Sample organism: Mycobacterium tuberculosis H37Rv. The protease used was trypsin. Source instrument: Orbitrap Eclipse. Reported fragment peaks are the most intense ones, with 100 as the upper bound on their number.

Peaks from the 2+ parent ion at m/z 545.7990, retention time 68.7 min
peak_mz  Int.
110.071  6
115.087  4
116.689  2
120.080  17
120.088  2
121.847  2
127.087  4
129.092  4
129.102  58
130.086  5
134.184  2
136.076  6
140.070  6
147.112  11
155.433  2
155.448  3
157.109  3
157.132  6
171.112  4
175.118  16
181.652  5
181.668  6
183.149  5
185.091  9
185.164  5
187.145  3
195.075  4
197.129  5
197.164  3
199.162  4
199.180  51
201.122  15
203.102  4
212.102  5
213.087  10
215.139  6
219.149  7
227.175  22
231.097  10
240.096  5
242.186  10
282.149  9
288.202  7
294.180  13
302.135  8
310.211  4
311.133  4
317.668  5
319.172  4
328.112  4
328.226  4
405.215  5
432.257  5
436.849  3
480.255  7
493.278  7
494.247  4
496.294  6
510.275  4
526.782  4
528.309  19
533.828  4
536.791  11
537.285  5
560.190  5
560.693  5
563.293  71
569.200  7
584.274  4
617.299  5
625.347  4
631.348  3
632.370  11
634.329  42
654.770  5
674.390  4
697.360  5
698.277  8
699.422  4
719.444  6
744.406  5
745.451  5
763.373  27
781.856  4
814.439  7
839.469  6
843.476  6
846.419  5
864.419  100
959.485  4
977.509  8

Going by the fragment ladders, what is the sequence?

A precursor at m/z 545.7990 with charge 2+ means a neutral mass of 1089.583 Da.

y-ion series, C-terminus onward, starting at 19.018 (water plus a proton):
y1 175.118: +156.100 = R
y3 319.172: +144.054 = a gap (could be G + S, in either order)
y5 563.293: +244.121 = a gap (could be F + P, or L/I + M, in either order)
y6 634.329: +71.036 = A
y7 763.373: +129.044 = E
y8 864.419: +101.046 = T
y9 977.509: +113.090 = L/I
Remainder from the last y ion to MH+: 113.08 = L/I

In the b series, reading runs from the N-terminus and begins at a proton (1.007):
b2 227.175: +226.168 = perhaps L/I + L/I
b3 328.226: +101.051 = T

The steps fix LLTEA[gap 244.121][gap 144.054]R, where a mass stands for residues that they leave open. Read L as L or I.

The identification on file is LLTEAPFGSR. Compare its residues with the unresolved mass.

PF weighs 244.121, for the gap of 244.121.
GS weighs 144.053, for the gap of 144.054.
Peptide mass: 1089.582 Da (calculated).

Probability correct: 99%
Fragment assignments: 120.080 is immonium F, 157.109 is y1-H2O, 175.118 is y1, 187.145 is internal-LT-CO, 197.129 is internal-LT-H2O, 199.180 is a2, 203.102 is internal-TE-CO, 213.087 is internal-TE-H2O, 215.139 is internal-LT, 227.175 is b2, 231.097 is internal-TE, 282.149 is y5++, 302.135 is internal-TEA, 310.211 is b3-H2O, 317.668 is y6++, 319.172 is y3, 328.226 is b3, 480.255 is y9-H2O++, 536.791 is precursor-H2O++, 537.285 is precursor-NH3++, 563.293 is y5, 617.299 is y6-NH3, 634.329 is y6, 763.373 is y7, 864.419 is y8, 959.485 is y9-H2O, 977.509 is y9